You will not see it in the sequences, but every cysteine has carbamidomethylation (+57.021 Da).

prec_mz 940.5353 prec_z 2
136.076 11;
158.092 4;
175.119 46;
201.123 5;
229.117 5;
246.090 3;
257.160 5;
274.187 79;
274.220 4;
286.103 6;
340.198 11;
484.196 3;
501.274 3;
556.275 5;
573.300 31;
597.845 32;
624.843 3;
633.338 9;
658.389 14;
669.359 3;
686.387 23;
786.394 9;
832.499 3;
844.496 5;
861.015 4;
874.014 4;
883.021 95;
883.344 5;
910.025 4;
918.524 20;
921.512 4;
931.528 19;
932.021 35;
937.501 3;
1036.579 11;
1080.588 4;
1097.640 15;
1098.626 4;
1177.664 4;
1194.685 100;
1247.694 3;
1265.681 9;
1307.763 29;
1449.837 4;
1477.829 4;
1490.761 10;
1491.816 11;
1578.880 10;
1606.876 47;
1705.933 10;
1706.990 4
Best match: DTSLRLPPGVAGTIVEVR [0.99]
Modifications: none; Molecular formula: C82H142N24O26; Monoisotopic mass: 1879.0527 Da; Bonds covered: 11 of 17; Observed mass: 1879.056 Da
Fragment matches:
- y1-17, 158.09
- y1, 175.12
- int. SL, 201.12
- int. VE, 229.12
- y2-17, 257.16
- y2, 274.19
- b3-18, 286.10
- b5-17, 556.28
- b5, 573.30
- y12^2, 597.85
- b13-17^2, 624.84
- b13^2, 633.34
- a6, 658.39
- b6-17, 669.36
- b6, 686.39
- y16^2, 832.50
- y8, 844.50
- y17-18^2, 874.01
- y17^2, 883.02
- precursor-18^2, 931.53
- precursor-17^2, 932.02
- b9, 937.50
- b10, 1036.58
- y11-17, 1080.59
- y11, 1097.64
- y12-17, 1177.66
- y12, 1194.69
- b13-18, 1247.69
- b13, 1265.68
- y13, 1307.76
- a15, 1449.84
- b15, 1477.83
- a16, 1578.88
- b16, 1606.88
- b17, 1705.93

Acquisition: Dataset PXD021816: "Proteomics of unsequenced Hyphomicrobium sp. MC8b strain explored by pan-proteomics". The sample was taken from Hyphomicrobium sp. MC8b. The sample: strain: MC8b; material: cells; medium: mineral minimal medium; time: exponential phase; genome: PRJEB40967. Proteins were cut into peptides with trypsin. Note that the instrument was Q Exactive HF.